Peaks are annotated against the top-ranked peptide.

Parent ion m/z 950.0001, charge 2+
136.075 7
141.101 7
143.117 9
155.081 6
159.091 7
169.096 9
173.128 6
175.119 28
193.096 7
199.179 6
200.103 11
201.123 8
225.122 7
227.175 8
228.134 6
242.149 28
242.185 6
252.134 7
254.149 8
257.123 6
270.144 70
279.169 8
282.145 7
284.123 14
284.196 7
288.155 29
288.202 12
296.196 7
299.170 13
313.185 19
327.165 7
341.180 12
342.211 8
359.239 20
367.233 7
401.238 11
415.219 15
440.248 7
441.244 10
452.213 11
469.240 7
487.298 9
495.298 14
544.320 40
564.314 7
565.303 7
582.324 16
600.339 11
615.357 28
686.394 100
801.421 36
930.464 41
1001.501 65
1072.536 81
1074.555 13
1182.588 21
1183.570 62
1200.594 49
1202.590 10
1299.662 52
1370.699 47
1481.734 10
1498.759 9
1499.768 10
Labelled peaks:
int. SI-CO 173.128
y1 175.119
int. IL-CO 199.179
int. QA 200.103
int. SI 201.123
int. IL 227.175
int. VQ 228.134
int. LQ 242.149
int. AGQ 257.123
b3-H2O 270.144
b3 288.155
y2 288.202
int. QAV 299.170
int. LQA 313.185
y3-NH3 342.211
y3 359.239
b4 401.238
y4 487.298
y5 544.320
b6-H2O 582.324
b6 600.339
y6 615.357
y7 686.394
y8 801.421
y9 930.464
y10 1001.501
y11 1072.536
y12-H2O 1182.588
y12-NH3 1183.570
y12 1200.594
y13 1299.662
y14 1370.699
y15-NH3 1481.734
y15 1498.759
y15 iso1 1499.768
Assignment: SSILQAVQAAEDAAGQALR
Match confidence: very high
Mods: none
Chemical formula: C79H135N25O29
Monoisotopic mass: 1897.9858 Da
Matched intensity: 80%
Cleavages seen: 16 of 18
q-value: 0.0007

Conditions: The peptides come from proteins digested with trypsin. The spectra were recorded with HCD fragmentation.